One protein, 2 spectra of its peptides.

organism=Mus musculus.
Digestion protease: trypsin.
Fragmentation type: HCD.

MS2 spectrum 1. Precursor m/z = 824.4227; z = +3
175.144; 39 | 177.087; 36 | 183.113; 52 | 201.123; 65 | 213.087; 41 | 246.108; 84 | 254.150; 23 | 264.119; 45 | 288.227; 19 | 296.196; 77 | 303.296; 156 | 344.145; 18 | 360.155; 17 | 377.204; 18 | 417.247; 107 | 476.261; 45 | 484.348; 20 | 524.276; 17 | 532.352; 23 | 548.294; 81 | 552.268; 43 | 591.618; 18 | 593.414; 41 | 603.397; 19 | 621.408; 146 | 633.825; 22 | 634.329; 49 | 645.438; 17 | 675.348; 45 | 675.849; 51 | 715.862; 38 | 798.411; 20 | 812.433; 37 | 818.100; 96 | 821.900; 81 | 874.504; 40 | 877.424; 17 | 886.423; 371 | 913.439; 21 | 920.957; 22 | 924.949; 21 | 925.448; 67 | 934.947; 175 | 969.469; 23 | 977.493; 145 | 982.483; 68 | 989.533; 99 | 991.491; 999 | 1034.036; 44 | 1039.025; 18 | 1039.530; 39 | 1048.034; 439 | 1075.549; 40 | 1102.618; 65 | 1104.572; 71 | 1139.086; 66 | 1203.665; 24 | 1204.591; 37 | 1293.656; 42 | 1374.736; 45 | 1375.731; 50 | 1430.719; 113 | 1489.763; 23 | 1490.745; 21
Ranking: {"LPGHAGSINEVAFHPDEPIILSAS": "99%"}
Assigned peaks: y2 at 177.087 | y3 at 264.119 | y4 at 377.204 | b5 at 476.261 | b11 at 1075.549 | b13 at 1293.656 | b14 at 1430.719 | b14++ at 715.862 | b16++ at 821.900 | b17++ at 886.423 | b18++ at 934.947 | b19++ at 991.491 | b20++ at 1048.034 | b21++ at 1104.572 | y3-H2O at 246.108 | b17-H2O++ at 877.424 | b19-H2O++ at 982.483 | b20-H2O++ at 1039.025 | b22-H2O++ at 1139.086 | int(SI-H2O) at 183.113 | int(SI) at 201.123 | int(PD) at 213.087 | int(PDEPI) at 552.268 | b20-H2O++ 13C at 1039.530

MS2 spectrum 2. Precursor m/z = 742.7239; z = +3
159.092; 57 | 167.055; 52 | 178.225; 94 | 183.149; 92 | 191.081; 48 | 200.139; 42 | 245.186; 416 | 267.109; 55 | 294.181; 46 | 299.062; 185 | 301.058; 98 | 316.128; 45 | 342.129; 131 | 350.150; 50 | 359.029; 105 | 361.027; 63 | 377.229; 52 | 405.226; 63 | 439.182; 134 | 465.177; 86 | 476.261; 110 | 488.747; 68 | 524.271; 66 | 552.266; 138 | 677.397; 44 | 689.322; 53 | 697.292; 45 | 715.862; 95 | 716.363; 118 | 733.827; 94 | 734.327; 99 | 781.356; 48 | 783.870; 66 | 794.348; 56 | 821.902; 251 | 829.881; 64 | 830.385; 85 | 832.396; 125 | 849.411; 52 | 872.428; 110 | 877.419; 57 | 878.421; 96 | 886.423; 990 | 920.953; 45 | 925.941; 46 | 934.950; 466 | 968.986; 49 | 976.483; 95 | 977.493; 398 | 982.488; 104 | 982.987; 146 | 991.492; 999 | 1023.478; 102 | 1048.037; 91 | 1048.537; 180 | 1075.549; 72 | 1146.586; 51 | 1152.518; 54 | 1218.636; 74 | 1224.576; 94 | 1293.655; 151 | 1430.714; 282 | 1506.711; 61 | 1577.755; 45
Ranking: {"LPGHAGSINEVAFHPDEPIIL": "99%"}
Assigned peaks: y2 at 245.186 | b4 at 405.226 | b5 at 476.261 | b10 at 976.483 | b10++ at 488.747 | b11 at 1075.549 | b12 at 1146.586 | b13 at 1293.655 | b14 at 1430.714 | b14++ at 715.862 | b16++ at 821.902 | b17++ at 886.423 | b18++ at 934.950 | b19++ at 991.492 | b20++ at 1048.037 | b17-H2O++ at 877.419 | b18-H2O++ at 925.941 | b19-H2O++ at 982.488 | b19-NH3++ at 982.987 | a2 at 183.149 | a4 at 377.229 | int(PDE) at 342.129 | int(PDEP) at 439.182 | int(PDEPI) at 552.266 | b14++ 13C at 716.363 | b20++ 13C at 1048.537

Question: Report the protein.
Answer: U5 small nuclear ribonucleoprotein 40 kDa protein (Snrnp40, Q6PE01).

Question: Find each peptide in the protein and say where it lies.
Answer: LPGHAGSINEVAFHPDEPIIL (324-344), LPGHAGSINEVAFHPDEPIILSAS (324-347).

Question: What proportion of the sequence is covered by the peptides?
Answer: Coverage 7% (24/358 residues).